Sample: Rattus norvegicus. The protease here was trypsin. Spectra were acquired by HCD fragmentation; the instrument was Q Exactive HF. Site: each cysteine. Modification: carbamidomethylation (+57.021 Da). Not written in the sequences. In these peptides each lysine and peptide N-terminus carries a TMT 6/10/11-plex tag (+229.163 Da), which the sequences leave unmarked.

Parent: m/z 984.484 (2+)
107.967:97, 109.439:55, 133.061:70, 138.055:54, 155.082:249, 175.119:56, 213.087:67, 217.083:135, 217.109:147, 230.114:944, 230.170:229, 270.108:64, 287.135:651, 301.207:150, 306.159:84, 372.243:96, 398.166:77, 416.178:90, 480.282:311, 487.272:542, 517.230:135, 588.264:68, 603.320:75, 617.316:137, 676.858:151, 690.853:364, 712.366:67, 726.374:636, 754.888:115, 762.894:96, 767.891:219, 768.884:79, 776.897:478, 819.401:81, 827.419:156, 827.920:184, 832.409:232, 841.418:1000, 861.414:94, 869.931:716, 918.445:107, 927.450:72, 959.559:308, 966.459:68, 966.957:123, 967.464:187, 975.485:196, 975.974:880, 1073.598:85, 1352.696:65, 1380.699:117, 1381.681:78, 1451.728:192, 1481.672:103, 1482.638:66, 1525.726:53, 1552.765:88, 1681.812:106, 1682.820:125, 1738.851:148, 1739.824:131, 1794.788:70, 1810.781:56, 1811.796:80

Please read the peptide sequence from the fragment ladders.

Neutral precursor mass: 1966.953 Da, from m/z 984.484 at charge 2+.

y ions: C-terminus first, starting mass water plus a proton (19.018):
y1 133.061: +114.043 = N
y2 230.114: +97.053 = P
y3 287.135: +57.021 = G
y4 416.178: +129.043 = E
y5 517.230: +101.052 = T
y6 588.264: +71.034 = A
y(n) 1481.672: +893.408 = a stretch of undetermined residues
What is left from the last y ion to MH+: 486.29 = perhaps A + W, after taking off the terminal +229.16 (order unknown)

Beginning at a proton (1.007), read the b ions from the N-terminus:
b1 301.207: +300.200 = A with the terminal +229.16
b2 372.243: +71.036 = A
b3 487.272: +115.029 = D
b5 959.559: +472.287 = perhaps D + K(+229.16) (order unknown)
b6 1073.598: +114.039 = N
b8 1380.699: +307.101 = perhaps C(+57.02) + F (order unknown)
b9 1451.728: +71.029 = A
b10 1552.765: +101.037 = T
b11 1681.812: +129.047 = E
b12 1738.851: +57.039 = G
Gap between the last b ion and the whole peptide (MH+, less water): 211.10 = perhaps N + P (order unknown)

These singly charged ions give only part of the sequence: AAD[472.287]N[307.101]ATEGPN.

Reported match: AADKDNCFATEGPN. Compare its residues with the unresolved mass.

K(tmt)D accounts for the 472.287 gap (calc. 472.285).
C(cam)F accounts for the 307.101 gap (calc. 307.099).
Its calculated mass is 1966.946 Da, and the precursor gives 1966.953.

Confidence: confident
Peak identities:
m/z 133.06: y1 +N
m/z 230.11: y2 +P
m/z 287.14: y3 +G
m/z 416.18: y4 +E
m/z 517.23: y5 +T
m/z 588.26: y6 +A
m/z 1481.67: y11
m/z 301.21: b1 +A
m/z 372.24: b2 +A
m/z 487.27: b3 +D
m/z 959.56: b5 +KD
m/z 1073.60: b6 +N
m/z 617.32: b7++ +C
m/z 1380.70: b8 +F
m/z 690.85: b8++
m/z 1451.73: b9 +A
m/z 726.37: b9++
m/z 1552.77: b10 +T
m/z 776.90: b10++
m/z 1681.81: b11 +E
m/z 841.42: b11++
m/z 1738.85: b12 +G
m/z 869.93: b12++
m/z 918.45: b13++ +P
m/z 213.09: y2-NH3
m/z 270.11: y3-NH3
m/z 398.17: y4-H2O
m/z 767.89: b10-H2O++
m/z 832.41: b11-H2O++
m/z 861.41: b12-NH3++
m/z 1352.70: a8
m/z 975.49: prec-H2O++
m/z 975.97: prec-NH3++
m/z 155.08: int GP
m/z 230.17: whole tag
m/z 1682.82: b11 M+1